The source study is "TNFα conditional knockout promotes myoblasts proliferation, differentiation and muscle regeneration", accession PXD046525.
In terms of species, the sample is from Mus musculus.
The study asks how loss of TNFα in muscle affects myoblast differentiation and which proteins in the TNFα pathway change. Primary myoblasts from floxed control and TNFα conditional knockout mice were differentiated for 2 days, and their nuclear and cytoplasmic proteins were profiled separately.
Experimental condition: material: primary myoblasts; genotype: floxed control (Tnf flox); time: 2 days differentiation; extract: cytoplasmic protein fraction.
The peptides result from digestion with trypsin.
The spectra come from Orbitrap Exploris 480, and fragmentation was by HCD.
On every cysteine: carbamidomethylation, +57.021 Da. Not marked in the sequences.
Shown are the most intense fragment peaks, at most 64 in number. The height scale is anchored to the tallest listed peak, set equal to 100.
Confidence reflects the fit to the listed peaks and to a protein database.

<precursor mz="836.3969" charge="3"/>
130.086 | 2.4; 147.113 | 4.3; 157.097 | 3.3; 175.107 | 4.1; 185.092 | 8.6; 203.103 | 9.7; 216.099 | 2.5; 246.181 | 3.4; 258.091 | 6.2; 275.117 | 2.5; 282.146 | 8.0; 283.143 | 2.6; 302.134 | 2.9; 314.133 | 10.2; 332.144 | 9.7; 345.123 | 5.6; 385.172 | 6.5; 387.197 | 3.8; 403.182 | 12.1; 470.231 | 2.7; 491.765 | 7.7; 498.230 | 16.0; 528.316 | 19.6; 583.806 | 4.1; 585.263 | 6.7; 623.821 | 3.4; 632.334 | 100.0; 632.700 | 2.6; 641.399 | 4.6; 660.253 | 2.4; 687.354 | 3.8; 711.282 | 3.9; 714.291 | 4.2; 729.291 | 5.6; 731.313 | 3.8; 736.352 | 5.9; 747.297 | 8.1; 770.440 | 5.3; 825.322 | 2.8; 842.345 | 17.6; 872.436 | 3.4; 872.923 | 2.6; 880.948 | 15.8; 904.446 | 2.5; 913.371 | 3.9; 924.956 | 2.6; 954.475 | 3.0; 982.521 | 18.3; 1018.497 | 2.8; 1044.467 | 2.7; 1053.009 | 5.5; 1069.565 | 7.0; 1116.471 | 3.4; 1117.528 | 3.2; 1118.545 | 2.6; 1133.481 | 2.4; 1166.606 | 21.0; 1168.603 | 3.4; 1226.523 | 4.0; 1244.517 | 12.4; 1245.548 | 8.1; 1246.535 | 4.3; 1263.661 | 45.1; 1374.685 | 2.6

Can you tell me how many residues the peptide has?
Residues: 24.

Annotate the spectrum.
y1 = 147.113 | y2 = 246.181 | y5 = 528.316 | y6 = 641.399 | y7 = 770.440 | y9 = 982.521 | y9 2+ = 491.765 | y10 = 1069.565 | y11 = 1166.606 | y11 2+ = 583.806 | y12 = 1263.661 | y12 2+ = 632.334 | y17 2+ = 880.948 | y20 2+ = 1053.009 | b2 = 203.103 | b3 = 332.144 | b4 = 403.182 | b7 = 747.297 | b11 = 1116.471 | b12 = 1244.517 | y1-NH3 = 130.086 | y12-NH3 2+ = 623.821 | y13-NH3 = 1374.685 | y13-H2O 2+ = 687.354 | y17-NH3 2+ = 872.436 | b2-H2O = 185.092 | b3-H2O = 314.133 | b4-H2O = 385.172 | b7-H2O = 729.291 | b12-H2O = 1226.523 | a2 = 175.107 | int SQ = 216.099 | int PC = 258.091 | int PPS = 282.146 | int TEA = 302.134 | int PCS = 345.123 | int PGSQQ = 498.230

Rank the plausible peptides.
TTEAPCSPGSQQPPSPDELPANVK
Estimated probability: 99%